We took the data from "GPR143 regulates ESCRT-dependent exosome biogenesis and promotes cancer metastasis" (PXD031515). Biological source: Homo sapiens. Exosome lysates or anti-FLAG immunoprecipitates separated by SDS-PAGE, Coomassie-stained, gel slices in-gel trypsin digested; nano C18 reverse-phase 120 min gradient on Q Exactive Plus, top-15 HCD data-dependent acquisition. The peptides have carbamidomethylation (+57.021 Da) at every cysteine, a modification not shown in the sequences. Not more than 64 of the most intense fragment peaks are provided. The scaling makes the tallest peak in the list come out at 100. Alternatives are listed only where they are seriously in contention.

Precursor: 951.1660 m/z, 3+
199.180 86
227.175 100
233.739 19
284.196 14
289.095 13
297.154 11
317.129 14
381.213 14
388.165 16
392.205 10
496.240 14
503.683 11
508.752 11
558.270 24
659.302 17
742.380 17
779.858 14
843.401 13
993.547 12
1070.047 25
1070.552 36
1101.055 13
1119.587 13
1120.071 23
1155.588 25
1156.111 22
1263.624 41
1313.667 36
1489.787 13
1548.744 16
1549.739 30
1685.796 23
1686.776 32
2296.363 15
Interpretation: none found
Precursor neutral mass: 2850.476 Da